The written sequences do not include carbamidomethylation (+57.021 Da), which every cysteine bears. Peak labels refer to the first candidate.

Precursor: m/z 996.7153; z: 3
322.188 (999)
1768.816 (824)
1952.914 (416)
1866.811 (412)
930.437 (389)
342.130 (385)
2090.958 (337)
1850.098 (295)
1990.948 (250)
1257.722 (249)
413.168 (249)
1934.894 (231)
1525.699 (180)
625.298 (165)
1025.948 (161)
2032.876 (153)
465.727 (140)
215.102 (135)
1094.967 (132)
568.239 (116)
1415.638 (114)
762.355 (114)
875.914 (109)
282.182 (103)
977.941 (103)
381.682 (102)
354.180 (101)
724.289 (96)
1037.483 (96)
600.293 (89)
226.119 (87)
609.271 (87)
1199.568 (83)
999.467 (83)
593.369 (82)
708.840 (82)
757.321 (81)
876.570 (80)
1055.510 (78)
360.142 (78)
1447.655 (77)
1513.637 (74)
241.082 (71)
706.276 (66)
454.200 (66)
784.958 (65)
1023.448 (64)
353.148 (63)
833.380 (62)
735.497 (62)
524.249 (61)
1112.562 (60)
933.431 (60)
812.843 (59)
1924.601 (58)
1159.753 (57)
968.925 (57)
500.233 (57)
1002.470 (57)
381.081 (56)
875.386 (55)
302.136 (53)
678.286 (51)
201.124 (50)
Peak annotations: 322.19 y2+ | 524.25 y4+ | 625.30 y5+ | 762.36 y6+ | 381.68 y6++ | 465.73 y8++ | 1513.64 y13+ | 757.32 y13++ | 1866.81 y16+ | 1025.95 y18++ | 215.10 b2+ | 302.14 b3+ | 999.47 y9-H3PO4+ | 500.23 y9-H3PO4++ | 600.29 y11-H3PO4++ | 812.84 y14-NH3++ | 1768.82 y16-H3PO4+ | 1952.91 y18-H3PO4+ | 2032.88 y18-H2O+ | 201.12 SL internal | 226.12 PQ internal | 354.18 PQQ internal
Best hit: VDSS[+79.9663]T[+79.9663]NSSPSPQQSESLS[+79.9663]PAHTSDFR, 98%
Mods: phosphorylation on S4, phosphorylation on T5 and phosphorylation on S18
Theoretical neutral mass: 2987.1261 Da
Backbone bonds with an ion: 10 of 25
Protein: B-cell CLL/lymphoma 7 protein family member B (BCL7B, Q9BQE9)
Position in protein: 105-130
Species: Homo sapiens
Precursor neutral mass: 2987.124 Da
Residues the ladder does not order: V1-D2, S4-S8, P9-S10, P11-Q13, S14-S18, P19-A20, S23-D24, F25-R26

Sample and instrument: Species sampled: Homo sapiens. For digestion, trypsin was used. Instrument used: Q Exactive HF-X. Fragments with a clear isotope pattern were recalculated as singly charged ions.